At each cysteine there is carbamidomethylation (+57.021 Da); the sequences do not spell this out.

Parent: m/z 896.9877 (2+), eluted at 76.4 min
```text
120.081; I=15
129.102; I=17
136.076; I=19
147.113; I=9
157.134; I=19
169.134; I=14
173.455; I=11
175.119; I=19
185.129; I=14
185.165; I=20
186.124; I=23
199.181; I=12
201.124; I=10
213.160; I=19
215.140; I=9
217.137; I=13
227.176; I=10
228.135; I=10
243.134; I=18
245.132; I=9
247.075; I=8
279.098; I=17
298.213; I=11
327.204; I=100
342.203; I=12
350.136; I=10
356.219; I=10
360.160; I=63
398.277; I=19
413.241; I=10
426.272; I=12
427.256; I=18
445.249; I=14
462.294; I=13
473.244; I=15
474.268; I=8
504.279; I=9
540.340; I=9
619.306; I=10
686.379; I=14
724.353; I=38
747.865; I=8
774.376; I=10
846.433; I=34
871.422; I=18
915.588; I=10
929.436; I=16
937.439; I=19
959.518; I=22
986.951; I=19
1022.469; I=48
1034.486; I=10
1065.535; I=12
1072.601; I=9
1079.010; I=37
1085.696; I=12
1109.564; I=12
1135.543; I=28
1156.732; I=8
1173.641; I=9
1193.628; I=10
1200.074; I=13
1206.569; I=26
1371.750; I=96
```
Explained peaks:
- y1-H2O, 129.102
- Imm-Y, 136.076
- y1, 147.113
- b2, 279.098
- b3, 350.136
- y4, 462.294
- y8, 915.588
- y10, 1085.696
- y11, 1156.732
Peptide call: YDAEGTAGILNLITITK
Certainty: good
Competing matches: n/a
Mods: none
Formula: C80H133N19O27
Error: -0.5 ppm
Share of listed intensity explained: 10%
Bonds covered: 7 of 16
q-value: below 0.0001
Order not shown by the fragments: Y1-D2, E4-T6, G8-I9, L10-I13, T14-T16

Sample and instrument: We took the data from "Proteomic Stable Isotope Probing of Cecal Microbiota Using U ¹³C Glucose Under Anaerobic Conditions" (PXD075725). The enzyme used for digestion was trypsin. Spectra were recorded on Orbitrap Fusion Lumos using HCD fragmentation.